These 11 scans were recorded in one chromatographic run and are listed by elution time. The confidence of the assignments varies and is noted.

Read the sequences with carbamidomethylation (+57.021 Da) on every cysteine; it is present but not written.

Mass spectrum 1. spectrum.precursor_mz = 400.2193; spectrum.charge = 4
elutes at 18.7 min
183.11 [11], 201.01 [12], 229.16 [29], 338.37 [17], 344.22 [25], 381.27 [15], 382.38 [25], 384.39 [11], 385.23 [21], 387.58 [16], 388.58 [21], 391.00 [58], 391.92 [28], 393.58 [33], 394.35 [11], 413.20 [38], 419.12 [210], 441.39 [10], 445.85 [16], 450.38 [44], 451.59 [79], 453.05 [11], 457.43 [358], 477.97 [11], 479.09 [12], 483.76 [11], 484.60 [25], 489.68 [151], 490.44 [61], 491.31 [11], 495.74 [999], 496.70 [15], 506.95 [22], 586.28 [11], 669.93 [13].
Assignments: -
Proposed peptide: unassigned

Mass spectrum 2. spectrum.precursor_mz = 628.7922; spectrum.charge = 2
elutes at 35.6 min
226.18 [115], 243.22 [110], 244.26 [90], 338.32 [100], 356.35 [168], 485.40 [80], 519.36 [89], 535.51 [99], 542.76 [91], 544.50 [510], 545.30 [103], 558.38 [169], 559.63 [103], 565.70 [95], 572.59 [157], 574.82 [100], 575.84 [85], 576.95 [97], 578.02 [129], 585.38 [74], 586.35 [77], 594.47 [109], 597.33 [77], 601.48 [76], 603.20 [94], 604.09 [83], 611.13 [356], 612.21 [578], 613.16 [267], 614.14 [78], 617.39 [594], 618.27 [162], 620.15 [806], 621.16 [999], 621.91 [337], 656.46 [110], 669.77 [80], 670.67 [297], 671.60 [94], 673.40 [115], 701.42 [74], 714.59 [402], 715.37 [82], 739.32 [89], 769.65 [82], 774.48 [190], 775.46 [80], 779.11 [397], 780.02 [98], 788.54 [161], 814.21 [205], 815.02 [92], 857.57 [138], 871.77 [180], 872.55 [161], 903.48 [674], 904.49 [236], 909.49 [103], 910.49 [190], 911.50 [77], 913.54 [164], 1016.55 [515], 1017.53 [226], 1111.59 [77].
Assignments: -
Proposed peptide: unknown

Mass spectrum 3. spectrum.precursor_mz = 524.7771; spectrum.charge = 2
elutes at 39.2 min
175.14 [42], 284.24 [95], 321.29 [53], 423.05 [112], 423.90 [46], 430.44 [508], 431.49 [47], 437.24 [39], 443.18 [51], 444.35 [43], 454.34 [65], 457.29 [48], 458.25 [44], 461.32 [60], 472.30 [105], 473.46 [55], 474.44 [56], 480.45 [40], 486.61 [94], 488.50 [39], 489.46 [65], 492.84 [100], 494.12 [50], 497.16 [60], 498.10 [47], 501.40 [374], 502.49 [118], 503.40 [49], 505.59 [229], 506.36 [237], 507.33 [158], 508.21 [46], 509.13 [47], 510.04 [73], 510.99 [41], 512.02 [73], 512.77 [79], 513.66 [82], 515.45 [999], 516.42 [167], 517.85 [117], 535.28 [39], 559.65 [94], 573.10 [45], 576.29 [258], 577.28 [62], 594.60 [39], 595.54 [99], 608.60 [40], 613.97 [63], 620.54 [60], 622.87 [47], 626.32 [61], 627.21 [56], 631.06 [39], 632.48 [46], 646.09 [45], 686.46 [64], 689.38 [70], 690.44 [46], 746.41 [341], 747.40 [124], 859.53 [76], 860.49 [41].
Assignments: -
Proposed peptide: none found

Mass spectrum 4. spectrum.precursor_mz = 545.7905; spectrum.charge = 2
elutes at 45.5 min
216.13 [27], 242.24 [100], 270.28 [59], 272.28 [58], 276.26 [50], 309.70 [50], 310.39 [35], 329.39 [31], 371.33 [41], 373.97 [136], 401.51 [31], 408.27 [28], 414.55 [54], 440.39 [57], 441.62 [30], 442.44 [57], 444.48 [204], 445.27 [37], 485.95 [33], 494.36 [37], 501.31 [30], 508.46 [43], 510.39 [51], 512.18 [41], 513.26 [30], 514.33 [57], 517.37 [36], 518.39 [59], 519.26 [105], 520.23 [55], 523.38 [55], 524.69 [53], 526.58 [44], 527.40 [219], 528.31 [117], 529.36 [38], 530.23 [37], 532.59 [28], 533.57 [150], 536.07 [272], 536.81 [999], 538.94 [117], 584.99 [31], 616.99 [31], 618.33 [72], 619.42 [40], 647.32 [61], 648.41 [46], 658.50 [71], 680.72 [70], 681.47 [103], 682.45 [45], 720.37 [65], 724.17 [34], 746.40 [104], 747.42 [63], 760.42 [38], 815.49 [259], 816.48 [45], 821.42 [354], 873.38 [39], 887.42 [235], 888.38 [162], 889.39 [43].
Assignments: -
Proposed peptide: not identified

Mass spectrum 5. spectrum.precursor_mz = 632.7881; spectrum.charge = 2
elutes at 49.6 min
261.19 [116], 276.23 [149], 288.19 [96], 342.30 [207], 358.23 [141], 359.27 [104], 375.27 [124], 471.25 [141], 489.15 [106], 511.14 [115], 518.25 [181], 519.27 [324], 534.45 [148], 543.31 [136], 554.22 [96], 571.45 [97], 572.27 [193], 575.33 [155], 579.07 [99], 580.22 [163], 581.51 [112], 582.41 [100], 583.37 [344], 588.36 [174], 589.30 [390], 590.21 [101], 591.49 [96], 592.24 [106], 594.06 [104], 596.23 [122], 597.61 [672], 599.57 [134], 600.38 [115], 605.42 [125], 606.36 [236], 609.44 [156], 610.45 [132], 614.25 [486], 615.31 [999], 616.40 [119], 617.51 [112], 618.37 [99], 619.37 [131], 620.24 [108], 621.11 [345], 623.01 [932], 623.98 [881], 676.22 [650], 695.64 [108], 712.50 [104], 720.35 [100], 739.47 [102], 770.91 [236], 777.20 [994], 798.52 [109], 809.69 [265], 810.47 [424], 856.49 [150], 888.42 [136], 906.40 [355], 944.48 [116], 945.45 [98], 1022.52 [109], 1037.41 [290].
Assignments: -
Proposed peptide: unknown

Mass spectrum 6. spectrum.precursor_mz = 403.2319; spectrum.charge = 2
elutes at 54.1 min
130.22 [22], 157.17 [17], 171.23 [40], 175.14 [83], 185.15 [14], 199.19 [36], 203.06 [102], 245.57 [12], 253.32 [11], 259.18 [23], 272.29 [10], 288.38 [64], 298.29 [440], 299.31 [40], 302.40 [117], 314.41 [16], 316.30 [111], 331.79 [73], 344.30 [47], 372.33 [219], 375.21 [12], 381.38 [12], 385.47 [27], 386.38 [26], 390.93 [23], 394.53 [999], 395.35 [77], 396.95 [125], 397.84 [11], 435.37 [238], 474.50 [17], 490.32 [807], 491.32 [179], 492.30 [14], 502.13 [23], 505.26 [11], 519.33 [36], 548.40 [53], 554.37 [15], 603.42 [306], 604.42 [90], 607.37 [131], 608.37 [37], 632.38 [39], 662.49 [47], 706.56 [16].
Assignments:
- 490.32: y4
- 603.42: y5
- 302.40: y5++
- 203.06: b2
- 316.30: b3
- 298.29: b3-H2O
- 175.14: y1 or a2
- 394.53: prec-H2O++
- 491.32: y4 M+1
- 604.42: y5 M+1
Proposed peptide: TTIPAFR
Posterior probability: 25%

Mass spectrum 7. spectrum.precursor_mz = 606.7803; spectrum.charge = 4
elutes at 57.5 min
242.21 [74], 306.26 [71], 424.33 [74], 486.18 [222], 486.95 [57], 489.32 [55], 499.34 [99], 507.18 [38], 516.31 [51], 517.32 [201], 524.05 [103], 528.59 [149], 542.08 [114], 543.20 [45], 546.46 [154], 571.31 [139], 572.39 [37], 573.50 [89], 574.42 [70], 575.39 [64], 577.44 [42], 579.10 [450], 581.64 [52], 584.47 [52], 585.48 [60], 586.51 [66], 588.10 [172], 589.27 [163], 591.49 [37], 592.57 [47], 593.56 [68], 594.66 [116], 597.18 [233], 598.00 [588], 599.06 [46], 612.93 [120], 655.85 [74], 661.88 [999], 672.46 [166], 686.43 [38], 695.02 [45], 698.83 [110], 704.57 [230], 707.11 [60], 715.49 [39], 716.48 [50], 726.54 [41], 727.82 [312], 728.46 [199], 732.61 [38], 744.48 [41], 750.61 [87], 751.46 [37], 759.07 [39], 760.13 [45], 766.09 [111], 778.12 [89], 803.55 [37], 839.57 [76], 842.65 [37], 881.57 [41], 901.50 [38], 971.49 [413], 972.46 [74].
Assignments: -
Proposed peptide: unassigned

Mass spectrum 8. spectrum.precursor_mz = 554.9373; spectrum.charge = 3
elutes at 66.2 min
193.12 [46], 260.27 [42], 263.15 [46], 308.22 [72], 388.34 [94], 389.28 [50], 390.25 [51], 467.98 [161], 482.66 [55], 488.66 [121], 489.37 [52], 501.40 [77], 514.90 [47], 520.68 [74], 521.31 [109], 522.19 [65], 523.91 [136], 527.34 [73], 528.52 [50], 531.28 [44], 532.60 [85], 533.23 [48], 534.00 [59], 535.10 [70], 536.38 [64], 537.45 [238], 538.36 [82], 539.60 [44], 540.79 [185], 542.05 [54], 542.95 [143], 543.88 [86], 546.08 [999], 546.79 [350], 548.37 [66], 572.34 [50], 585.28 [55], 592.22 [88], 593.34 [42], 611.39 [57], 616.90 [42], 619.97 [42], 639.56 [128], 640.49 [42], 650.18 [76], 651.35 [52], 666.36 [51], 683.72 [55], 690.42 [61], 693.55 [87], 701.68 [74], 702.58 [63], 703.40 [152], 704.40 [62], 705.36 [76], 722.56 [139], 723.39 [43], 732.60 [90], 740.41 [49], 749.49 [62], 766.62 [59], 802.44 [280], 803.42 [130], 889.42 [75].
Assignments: -
Proposed peptide: unassigned

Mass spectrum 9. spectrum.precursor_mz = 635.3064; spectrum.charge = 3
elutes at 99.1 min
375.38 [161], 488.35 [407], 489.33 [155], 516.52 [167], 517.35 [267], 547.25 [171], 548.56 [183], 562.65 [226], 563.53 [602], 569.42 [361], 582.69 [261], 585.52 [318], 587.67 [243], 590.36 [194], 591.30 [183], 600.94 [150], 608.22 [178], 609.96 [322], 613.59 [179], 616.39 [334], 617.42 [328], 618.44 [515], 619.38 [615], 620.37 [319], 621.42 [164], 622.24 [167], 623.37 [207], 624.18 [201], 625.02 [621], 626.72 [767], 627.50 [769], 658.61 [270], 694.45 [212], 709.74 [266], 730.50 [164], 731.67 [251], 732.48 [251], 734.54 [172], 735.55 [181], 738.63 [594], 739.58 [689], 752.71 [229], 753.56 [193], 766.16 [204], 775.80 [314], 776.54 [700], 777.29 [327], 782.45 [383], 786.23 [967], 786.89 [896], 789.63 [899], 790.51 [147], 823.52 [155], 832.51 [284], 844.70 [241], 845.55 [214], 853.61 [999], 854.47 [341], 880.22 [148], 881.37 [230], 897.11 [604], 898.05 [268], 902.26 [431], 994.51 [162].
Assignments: -
Proposed peptide: not identified

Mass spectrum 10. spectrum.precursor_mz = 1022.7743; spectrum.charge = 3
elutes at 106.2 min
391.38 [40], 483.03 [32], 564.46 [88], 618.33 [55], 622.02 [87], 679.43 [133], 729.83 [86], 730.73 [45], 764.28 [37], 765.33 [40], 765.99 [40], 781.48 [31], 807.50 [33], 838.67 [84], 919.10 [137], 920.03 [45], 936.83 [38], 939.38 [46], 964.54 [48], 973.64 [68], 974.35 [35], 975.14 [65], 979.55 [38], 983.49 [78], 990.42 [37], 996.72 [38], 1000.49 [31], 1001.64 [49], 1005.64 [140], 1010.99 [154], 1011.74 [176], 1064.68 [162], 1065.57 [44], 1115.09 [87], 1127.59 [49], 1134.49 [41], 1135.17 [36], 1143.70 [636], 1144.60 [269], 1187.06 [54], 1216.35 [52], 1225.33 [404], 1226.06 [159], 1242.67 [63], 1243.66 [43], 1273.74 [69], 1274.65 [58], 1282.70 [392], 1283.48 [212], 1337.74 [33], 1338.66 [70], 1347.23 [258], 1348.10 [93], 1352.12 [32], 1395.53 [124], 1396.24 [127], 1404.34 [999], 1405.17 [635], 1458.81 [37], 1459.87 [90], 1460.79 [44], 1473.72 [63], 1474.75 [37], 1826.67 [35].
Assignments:
- 1115.09: y18++
- 1143.70: y19++
- 1225.33: y20++
- 1404.34: y23++
- 781.48: b7
- 1473.72: b13
- 1134.49: y19-H2O++
- 1395.53: y23-H2O++
- 764.28: b7-NH3
- 1474.75: b13 M+1
Proposed peptide: GSNFDPYGICCDSWCTIIVADMKNDK
Posterior probability: 85%
Formula: C130H196N34O44S4; Mass error: -0.5 ppm; Explained intensity: 33%

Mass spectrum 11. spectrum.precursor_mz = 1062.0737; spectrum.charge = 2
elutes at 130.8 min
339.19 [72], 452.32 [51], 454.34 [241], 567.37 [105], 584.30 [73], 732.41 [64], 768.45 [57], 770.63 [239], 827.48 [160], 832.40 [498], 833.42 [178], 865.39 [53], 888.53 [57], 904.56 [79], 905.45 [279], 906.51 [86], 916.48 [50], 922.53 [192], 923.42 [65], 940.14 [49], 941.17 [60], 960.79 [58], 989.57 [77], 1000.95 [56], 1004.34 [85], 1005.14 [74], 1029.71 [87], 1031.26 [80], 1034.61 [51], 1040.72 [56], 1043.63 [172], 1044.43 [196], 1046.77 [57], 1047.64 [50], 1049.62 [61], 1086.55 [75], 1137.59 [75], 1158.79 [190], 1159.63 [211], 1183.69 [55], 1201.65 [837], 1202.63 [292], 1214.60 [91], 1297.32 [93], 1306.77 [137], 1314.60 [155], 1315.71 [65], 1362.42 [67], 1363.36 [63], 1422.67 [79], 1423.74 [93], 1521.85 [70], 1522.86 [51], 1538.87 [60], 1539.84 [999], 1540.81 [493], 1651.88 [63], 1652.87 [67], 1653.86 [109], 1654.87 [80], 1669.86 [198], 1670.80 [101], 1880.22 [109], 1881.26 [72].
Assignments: -
Proposed peptide: unassigned

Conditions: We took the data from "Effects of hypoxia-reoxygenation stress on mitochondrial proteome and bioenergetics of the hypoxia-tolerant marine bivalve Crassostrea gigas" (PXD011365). The sample under study is from Magallana gigas. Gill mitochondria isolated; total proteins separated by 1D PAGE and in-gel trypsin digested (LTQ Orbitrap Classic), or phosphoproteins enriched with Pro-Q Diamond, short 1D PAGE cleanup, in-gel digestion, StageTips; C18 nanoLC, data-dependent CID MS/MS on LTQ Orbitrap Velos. Experimental condition: material: gill mitochondria; extract: phosphoprotein-enriched mitochondrial proteins. Digestion of the proteins employed trypsin. For these spectra the fragmentation method was CID. MS2 resolution: low (0.5 m/z tolerance).